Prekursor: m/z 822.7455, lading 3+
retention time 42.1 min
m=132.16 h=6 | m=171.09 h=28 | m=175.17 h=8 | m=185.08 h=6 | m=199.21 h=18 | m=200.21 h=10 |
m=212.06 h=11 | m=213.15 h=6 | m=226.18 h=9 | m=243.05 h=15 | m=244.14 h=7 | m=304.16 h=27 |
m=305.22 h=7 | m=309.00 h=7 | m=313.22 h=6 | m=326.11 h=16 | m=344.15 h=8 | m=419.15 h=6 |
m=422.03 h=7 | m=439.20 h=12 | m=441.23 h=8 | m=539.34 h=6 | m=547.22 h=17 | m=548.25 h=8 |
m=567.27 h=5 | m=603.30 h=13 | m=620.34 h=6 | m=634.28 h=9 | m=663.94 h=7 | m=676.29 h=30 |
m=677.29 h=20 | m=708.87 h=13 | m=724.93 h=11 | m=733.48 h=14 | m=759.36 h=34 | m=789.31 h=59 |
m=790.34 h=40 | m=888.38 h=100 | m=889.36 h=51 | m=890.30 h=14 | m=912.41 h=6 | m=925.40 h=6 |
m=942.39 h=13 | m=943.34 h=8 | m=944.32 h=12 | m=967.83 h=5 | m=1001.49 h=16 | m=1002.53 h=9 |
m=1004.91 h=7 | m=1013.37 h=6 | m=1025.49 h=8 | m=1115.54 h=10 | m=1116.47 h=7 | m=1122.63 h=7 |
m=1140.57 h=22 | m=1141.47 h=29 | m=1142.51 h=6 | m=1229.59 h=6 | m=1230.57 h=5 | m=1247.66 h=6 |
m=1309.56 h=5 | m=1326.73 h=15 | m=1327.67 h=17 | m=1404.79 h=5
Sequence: VVNQGNGKDLDPNNIVLEQDER, near certain, 99%
PTMs: none | Chemical formula: C102H168N32O39 | Error: +0.0 ppm | Matched intensity: 54% | Backbone bonds with an ion: 16 of 21 | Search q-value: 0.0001 | Taxon: Xenopus laevis | Observed mass: 2465.215 Da | Stretches of unproven order: G5-D9
Fragment matches:
m/z 171.09: a2+
m/z 175.17: y1+
m/z 199.21: b2+
m/z 304.16: y2+
m/z 313.22: b3+
m/z 419.15: y3+
m/z 441.23: b4+
m/z 547.22: y4+
m/z 548.25: y4+ M+1
m/z 663.94: y11++
m/z 676.29: y5+
m/z 733.48: b14++
m/z 789.31: y6+
m/z 888.38: y7+
m/z 889.36: y7+ M+1
m/z 912.41: b9+
m/z 1001.49: y8+
m/z 1002.53: y8+ M+1
m/z 1013.37: y18++
m/z 1025.49: b10+
m/z 1115.54: y9+
m/z 1116.47: y9+ M+1
m/z 1122.63: b11-H2O+
m/z 1140.57: b11+
m/z 1229.59: y10+
m/z 1326.73: y11+

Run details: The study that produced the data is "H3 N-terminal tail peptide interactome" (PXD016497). Organism: Xenopus laevis. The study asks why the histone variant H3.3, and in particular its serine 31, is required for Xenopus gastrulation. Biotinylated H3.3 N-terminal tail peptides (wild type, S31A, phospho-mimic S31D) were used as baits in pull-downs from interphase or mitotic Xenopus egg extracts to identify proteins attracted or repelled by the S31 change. Sample details: material: egg extract; extract: biotinylated H3.3 N-terminal tail peptide pull-down, streptavidin beads. Enzyme used for proteolysis: trypsin. Mass spectrometer Orbitrap Fusion, fragmentation HCD. Fragment tolerance: 0.5 m/z.